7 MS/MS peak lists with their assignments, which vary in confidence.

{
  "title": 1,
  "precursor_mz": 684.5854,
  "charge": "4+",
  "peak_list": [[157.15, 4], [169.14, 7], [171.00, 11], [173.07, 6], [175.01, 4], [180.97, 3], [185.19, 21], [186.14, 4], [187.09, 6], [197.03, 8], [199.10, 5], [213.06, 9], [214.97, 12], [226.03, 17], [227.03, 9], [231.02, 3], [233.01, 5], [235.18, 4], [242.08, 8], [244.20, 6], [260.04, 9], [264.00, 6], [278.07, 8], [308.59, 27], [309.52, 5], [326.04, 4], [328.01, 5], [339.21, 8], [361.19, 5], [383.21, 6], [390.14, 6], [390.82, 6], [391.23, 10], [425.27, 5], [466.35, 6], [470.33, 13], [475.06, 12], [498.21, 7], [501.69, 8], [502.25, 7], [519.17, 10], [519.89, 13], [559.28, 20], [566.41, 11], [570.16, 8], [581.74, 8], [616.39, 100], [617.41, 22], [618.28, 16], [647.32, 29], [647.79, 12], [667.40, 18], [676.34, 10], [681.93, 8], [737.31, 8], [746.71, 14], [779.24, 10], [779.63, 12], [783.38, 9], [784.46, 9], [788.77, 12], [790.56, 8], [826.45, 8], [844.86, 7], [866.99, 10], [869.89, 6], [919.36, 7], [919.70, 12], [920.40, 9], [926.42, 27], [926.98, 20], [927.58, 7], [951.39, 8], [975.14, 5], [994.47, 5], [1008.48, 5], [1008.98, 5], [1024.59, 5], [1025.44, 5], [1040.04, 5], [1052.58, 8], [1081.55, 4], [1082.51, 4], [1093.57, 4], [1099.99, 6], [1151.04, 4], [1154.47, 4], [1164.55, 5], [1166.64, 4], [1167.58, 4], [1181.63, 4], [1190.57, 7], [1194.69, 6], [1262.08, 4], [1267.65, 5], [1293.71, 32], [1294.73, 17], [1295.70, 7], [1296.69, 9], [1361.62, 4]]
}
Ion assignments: 185.19 [a2], 213.06 [b2], 260.04 [y2-H2O or y4++], 278.07 [y2], 308.59 [y5++], 328.01 [b3], 391.23 [y3], 475.06 [b4], 502.25 [y4-NH3], 519.17 [y4], 519.89 [y9++], 616.39 [y5], 617.41 [y5 iso1], 779.24 [y6], 790.56 [y14++], 951.39 [y8], 1008.98 [y17++], 1262.08 [y21++]
Putative peptide: VLDFMLGWH[+57.0215]LEPTTSGDYPQIMK
Reliability: low, 40%
Other contenders: VLDFMLGWHLE[+57.0215]PTTSGDYPQIMK (very low, 20%); VLDFMLGWHLEPTTSGD[+57.0215]YPQIMK (very low, 5%)

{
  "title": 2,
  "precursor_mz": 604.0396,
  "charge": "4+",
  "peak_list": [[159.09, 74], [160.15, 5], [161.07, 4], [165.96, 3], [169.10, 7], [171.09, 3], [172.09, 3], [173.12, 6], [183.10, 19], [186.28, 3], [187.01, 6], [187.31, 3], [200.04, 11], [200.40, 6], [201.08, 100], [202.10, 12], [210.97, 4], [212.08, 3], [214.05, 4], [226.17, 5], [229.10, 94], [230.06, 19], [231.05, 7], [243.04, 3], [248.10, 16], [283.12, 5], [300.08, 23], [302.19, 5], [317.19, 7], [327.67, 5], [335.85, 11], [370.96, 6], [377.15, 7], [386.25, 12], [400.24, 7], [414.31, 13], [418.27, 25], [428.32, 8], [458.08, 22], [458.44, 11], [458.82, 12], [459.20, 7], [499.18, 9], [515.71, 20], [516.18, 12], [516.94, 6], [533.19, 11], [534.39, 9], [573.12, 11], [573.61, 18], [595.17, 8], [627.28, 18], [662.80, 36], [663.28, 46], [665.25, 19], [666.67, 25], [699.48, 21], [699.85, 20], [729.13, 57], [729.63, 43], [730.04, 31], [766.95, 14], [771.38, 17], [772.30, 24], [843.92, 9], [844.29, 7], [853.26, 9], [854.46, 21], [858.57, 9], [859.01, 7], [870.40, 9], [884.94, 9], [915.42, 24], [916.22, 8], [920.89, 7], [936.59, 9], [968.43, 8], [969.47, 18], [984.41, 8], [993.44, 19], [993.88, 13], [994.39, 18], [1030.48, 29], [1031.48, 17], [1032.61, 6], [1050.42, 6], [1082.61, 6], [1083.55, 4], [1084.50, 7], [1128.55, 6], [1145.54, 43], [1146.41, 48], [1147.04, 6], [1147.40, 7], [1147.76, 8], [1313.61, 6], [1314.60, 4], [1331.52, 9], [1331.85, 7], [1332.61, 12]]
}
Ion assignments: 159.09 [Imm-W], 201.08 [a2], 229.10 [b2], 248.10 [y2], 300.08 [b3], 335.85 [y6++], 386.25 [y7++], 418.27 [y4], 428.32 [b9++ or b4], 458.44 [y9++], 515.71 [y10++], 533.19 [y5], 573.61 [y11++], 662.80 [y19+++], 729.13 [y21+++], 771.38 [y7], 772.30 [y22+++], 843.92 [y16++], 858.57 [y8], 915.42 [y9], 936.59 [y17++], 969.47 [b10], 993.44 [y19++], 1030.48 [y10], 1031.48 [y10 iso1], 1082.61 [b11], 1145.54 [y11], 1313.61 [y12-H2O], 1331.52 [y12]
Putative peptide: VEAQGGK[+57.0215]GANLWDDGSTHDAVTK
Reliability: moderate, 70%

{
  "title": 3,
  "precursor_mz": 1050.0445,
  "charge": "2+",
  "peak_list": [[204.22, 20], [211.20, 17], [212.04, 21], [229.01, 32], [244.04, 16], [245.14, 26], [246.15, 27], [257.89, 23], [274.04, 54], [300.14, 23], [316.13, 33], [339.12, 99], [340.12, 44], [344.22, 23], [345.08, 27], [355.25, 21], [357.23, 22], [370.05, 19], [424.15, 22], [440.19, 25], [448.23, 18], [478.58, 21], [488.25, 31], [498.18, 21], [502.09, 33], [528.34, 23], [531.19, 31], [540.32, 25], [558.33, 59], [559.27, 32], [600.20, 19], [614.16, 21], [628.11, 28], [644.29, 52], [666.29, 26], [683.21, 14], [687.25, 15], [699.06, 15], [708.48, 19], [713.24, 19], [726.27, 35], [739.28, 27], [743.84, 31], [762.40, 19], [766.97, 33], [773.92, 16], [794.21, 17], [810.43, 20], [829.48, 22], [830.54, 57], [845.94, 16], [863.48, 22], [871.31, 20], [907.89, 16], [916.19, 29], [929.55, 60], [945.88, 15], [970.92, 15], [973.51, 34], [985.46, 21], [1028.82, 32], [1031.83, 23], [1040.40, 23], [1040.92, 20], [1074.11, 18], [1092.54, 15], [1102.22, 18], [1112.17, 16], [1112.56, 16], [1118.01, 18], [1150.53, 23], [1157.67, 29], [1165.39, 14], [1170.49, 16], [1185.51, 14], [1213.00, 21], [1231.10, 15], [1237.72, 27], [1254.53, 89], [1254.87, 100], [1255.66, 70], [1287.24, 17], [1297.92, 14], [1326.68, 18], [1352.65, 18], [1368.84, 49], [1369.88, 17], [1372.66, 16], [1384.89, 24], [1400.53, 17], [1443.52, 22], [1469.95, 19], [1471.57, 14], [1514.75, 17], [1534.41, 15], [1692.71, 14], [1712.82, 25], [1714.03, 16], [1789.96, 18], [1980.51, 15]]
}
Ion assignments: none
Putative peptide: unassigned

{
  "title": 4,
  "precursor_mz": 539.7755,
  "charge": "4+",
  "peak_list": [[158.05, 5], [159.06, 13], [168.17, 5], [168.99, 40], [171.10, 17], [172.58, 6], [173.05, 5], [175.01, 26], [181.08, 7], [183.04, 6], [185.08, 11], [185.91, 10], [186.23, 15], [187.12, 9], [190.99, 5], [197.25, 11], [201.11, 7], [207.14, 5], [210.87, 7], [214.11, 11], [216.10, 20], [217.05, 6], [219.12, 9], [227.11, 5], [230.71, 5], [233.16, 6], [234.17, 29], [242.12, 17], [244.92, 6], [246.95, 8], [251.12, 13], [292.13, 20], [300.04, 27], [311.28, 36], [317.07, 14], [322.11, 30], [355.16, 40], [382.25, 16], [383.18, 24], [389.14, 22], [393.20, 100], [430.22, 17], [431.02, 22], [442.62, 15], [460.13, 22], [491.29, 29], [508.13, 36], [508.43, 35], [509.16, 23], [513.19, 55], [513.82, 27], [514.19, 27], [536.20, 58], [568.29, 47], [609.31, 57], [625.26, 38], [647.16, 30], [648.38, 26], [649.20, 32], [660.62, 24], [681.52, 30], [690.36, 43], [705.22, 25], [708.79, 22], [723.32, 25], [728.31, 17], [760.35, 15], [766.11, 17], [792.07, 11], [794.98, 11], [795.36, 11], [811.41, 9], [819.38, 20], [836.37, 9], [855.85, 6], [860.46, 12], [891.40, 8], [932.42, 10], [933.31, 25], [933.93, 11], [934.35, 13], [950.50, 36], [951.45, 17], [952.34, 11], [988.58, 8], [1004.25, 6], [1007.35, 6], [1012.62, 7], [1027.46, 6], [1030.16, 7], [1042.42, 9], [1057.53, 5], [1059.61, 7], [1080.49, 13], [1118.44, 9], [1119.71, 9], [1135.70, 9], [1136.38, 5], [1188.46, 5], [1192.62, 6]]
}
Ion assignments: 158.05 [y1-NH3], 175.01 [y1], 197.25 [y3++], 292.13 [b2], 322.11 [y2], 389.14 [b6++], 393.20 [y3], 491.29 [y4-NH3], 508.13 [y4], 536.20 [b4], 568.29 [y9++], 609.31 [y5], 649.20 [b5], 690.36 [y11++], 705.22 [y6-H2O], 723.32 [y6], 760.35 [b6-NH3], 811.41 [y13++], 819.38 [y7-NH3], 836.37 [y7], 950.50 [y8], 951.45 [y8 iso1], 1135.70 [y9]
Putative peptide: YKEDIQLMK[+57.0215]NLNTDAFR
Reliability: moderate, 70%

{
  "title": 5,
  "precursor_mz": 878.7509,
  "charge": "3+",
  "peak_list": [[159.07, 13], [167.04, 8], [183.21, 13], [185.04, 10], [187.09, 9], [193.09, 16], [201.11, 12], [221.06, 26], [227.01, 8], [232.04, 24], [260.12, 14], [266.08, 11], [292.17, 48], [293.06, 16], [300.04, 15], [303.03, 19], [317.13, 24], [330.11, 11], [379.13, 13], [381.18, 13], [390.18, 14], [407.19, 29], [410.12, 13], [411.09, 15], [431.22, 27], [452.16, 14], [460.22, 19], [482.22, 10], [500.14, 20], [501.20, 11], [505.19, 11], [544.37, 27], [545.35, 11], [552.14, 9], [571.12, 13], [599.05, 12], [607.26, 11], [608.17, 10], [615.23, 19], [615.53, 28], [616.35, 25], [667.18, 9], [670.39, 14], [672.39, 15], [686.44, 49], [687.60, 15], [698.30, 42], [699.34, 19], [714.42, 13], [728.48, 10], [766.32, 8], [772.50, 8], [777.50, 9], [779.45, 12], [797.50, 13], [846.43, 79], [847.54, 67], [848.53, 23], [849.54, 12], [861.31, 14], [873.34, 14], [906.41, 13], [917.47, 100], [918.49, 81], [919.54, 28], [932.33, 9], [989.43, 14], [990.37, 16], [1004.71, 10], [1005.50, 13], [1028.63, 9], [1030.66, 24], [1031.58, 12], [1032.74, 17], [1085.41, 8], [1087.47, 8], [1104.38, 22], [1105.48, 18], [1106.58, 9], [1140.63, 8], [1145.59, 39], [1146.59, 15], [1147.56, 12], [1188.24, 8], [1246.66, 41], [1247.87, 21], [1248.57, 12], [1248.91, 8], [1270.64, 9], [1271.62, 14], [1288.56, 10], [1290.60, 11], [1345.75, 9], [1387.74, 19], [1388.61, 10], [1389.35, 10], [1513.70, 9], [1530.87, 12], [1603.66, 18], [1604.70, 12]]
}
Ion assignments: 159.07 [y3++], 193.09 [a2], 221.06 [b2], 260.12 [y2], 292.17 [b3], 317.13 [y3], 431.22 [y4], 544.37 [y5], 545.35 [y5 iso1], 686.44 [y7], 687.60 [y7 iso1], 698.30 [b6], 699.34 [b6 iso1], 846.43 [y8], 861.31 [b7], 917.47 [y9], 989.43 [b8], 1030.66 [y10], 1031.58 [y10 iso1], 1104.38 [b9], 1105.48 [b9 iso1], 1145.59 [y11], 1146.59 [y11 iso1], 1246.66 [y12], 1288.56 [b11 or y23++], 1345.75 [y13], 1603.66 [b14], 1604.70 [b14 iso1]
Putative peptide: GYAFC[+57.0215]VYQDPSVTDIAC[+57.0215]AALNGIK with an M+1 precursor
Reliability: very high, 99%
Theoretical neutral mass: 2632.2302 Da; Explained intensity: 41%

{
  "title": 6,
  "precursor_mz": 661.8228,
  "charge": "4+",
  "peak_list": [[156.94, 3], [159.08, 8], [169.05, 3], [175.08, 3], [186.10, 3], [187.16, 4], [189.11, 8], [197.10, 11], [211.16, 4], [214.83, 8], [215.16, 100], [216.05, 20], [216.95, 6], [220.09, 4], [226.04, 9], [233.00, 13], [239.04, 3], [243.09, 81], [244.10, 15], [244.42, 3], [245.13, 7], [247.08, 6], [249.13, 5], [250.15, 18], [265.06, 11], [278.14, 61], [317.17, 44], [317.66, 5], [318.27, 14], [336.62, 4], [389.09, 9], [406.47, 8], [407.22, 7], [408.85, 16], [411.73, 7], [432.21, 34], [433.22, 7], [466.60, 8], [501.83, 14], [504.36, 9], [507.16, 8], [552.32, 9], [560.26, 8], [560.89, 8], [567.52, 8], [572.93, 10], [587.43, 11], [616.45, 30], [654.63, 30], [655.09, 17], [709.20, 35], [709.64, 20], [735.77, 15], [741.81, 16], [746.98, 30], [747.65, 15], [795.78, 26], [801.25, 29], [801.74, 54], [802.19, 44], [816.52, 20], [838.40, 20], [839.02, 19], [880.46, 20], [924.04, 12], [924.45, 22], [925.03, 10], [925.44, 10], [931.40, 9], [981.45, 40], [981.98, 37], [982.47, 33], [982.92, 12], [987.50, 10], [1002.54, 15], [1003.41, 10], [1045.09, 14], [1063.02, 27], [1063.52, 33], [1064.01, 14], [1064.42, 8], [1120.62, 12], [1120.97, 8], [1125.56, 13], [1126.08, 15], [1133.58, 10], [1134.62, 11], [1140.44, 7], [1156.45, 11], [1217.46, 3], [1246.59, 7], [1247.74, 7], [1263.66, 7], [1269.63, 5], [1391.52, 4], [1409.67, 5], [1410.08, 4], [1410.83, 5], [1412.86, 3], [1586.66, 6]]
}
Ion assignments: 159.08 [y3++], 215.16 [a2], 243.09 [b2], 317.17 [y3], 408.85 [y7++], 432.21 [y4], 433.22 [y4 iso1], 501.83 [y9++], 560.26 [y5], 567.52 [y10++], 587.43 [y15+++], 616.45 [y16+++], 709.20 [y18+++], 746.98 [y19+++], 801.74 [y20+++], 816.52 [y7], 880.46 [y15++], 924.45 [y16++], 931.40 [y8], 981.45 [y17++], 1002.54 [y9], 1003.41 [y9 iso1], 1063.52 [y18++], 1133.58 [y10], 1217.46 [b10-H2O], 1246.59 [y11], 1247.74 [y11 iso1], 1409.67 [y12]
Putative peptide: LEYNYN[+0.9840]SHNVYIMADKQKN[+0.9840]GIK
Reliability: low, 55%
Other contenders: LEYNYNSHN[+0.9840]VYIMADKQKN[+0.9840]GIK (very low, 35%)
Protein: Green fluorescent protein (GFP, P42212)

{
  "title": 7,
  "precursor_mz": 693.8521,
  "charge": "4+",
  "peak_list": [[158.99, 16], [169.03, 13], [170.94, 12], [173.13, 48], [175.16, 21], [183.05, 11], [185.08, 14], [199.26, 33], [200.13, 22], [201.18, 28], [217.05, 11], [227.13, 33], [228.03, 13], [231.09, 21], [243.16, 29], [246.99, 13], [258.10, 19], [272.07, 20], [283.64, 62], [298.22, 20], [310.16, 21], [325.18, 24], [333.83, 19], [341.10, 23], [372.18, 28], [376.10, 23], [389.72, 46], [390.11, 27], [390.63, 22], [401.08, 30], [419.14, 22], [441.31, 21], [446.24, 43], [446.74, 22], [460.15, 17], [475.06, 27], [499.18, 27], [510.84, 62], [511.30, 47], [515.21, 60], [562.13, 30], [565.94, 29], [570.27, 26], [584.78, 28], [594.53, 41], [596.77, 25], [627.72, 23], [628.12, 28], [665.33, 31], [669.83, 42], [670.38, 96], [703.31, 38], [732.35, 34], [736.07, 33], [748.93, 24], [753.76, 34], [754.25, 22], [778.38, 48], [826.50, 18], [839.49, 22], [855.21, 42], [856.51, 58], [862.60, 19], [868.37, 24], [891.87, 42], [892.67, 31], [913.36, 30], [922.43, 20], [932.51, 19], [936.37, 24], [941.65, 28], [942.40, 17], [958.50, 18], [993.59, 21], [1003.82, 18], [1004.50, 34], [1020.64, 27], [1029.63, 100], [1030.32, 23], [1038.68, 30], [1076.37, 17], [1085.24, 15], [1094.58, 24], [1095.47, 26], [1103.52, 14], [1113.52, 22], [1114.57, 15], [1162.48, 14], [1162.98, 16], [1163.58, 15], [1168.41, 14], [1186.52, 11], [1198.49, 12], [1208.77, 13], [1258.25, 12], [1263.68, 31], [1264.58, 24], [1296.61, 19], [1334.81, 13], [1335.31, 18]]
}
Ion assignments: 183.05 [b1], 283.64 [b4++], 298.22 [b2], 310.16 [y2], 389.72 [b6++], 446.24 [b7++], 510.84 [b8++], 594.53 [b16+++], 665.33 [b5], 703.31 [y13++], 753.76 [y14++], 778.38 [b6], 855.21 [y7], 941.65 [y17++], 1020.64 [b8], 1263.68 [y11], 1264.58 [y11 iso1], 1334.81 [y12]
Putative peptide: [+26.0157]-RDHMVLLEFVTAAGITHGMDELYK
Reliability: high, 85%
Theoretical neutral mass: 2771.3775 Da; Error: +0.6 ppm; Explained intensity: 23%; Protein: Green fluorescent protein (GFP, P42212)

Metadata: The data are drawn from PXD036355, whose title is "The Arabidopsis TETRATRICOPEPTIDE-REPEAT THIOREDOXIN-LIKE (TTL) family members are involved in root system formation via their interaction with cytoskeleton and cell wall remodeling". Biological source: Arabidopsis thaliana. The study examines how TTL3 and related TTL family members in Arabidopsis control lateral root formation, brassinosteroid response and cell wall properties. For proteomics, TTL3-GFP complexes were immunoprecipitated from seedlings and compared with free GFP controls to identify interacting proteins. The peptides result from digestion with trypsin. For these measurements the instrument was Orbitrap Fusion. Fragment tolerance: 0.5 m/z.